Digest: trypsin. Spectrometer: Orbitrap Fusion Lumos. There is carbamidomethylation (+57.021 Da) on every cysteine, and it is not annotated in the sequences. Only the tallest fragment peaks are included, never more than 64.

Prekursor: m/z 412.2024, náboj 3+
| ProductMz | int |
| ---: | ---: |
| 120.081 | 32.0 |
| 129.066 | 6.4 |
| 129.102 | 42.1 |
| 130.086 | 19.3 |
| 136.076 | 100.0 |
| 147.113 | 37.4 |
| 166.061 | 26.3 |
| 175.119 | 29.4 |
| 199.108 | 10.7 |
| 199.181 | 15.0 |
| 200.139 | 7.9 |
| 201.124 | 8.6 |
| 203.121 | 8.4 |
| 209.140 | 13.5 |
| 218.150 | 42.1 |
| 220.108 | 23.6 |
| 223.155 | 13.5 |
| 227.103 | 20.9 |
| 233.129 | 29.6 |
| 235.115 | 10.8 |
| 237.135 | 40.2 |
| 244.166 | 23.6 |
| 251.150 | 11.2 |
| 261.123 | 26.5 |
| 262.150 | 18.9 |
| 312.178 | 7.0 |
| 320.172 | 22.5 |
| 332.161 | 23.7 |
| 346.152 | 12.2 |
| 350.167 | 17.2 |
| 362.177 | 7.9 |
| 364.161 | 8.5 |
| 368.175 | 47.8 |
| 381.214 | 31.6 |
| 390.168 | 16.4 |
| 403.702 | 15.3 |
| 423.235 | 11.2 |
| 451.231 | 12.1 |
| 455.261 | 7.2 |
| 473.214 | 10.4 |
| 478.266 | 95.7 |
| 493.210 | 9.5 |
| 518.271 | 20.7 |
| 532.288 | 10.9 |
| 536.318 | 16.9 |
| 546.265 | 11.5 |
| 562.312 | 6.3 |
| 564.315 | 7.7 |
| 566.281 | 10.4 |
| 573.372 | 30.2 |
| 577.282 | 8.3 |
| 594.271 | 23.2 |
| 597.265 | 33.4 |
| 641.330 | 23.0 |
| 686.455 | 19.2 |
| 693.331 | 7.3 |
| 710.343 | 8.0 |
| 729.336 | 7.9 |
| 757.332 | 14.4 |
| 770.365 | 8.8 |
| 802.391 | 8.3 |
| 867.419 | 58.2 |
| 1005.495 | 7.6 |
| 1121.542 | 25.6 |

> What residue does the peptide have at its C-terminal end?
Lysine [K].

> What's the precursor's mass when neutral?
Mass (neutral) 1233.585 Da, computed as (m/z − 1.00728) × 3.

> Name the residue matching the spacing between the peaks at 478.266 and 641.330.
The gap amounts to 163.064; the matching residue is tyrosine (Y) at residue mass 163.063.

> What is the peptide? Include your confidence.
MVHPEYPYAK (prob. 0.99)

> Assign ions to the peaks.
y1-H2O = 129.10; y1-NH3 = 130.09; Imm-Y = 136.08; y1 = 147.11; y2-H2O = 200.14; y2-NH3 = 201.12; a2 = 203.12; y2 = 218.15; int. PYA = 332.16; int. HPE-H2O = 346.15; b3-H2O = 350.17; int. HPE = 364.16; b3 = 368.18; y3 = 381.21; int. PEY = 390.17; y4 = 478.27; b5 = 594.27; y5 = 641.33; a6 = 729.34; b6 = 757.33; y6 = 770.37; y7 = 867.42

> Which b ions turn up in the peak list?
b3, b5 and b6.

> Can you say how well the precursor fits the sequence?
The calculated m/z comes out at 412.2024, for an error of +0.1 ppm.

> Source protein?
NADP-dependent oxidoreductase domain-containing protein (g.36223, A0A1B6FRX0, Cuerna arida), residues 318 to 327.

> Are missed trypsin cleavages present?
There are none.